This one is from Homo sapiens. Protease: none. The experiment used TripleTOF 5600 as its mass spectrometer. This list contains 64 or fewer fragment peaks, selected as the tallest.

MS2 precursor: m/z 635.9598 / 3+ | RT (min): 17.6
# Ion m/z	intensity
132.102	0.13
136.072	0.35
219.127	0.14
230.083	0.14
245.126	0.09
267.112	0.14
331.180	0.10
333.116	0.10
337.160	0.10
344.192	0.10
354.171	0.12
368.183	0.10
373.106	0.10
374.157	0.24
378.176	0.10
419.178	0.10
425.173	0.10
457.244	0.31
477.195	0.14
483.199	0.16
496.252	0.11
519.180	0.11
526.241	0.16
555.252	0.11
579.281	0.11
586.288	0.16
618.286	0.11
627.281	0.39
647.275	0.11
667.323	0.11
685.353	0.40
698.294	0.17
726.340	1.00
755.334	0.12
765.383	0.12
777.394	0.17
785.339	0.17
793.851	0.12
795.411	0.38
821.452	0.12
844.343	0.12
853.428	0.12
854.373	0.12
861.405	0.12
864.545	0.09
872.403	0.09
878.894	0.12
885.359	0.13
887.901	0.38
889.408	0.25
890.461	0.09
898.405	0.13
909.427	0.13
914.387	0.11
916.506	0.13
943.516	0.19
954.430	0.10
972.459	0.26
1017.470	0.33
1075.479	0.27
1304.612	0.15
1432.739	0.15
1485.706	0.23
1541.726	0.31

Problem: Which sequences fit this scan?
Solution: TPQQGDVYTCQVEHTSL
Reliability: confident, 99%

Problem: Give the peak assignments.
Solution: 132.102 is y1 | 219.127 is y2 | 457.244 is y4 | 586.288 is y5 | 685.353 is y6 | 1017.470 is y9 | 854.373 is y15++ | 627.281 is b6 | 726.340 is b7 | 889.408 is b8 | 793.851 is b14++ | 887.901 is b16++ | 667.323 is y6-H2O | 795.411 is y7-H2O | 898.405 is y8-H2O | 872.403 is b8-NH3 | 972.459 is b9-H2O | 1075.479 is b10-H2O | 785.339 is b14-NH3++ | 878.894 is b16-H2O++ | 861.405 is a8 | 267.112 is internal-EH

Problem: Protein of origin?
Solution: HLA class II histocompatibility antigen, DP beta 1 chain (HLA-DPB1, P04440), residues 191 to 207.

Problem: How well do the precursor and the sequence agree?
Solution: m/z calculated: 635.9598. Resulting error: +0.1 ppm.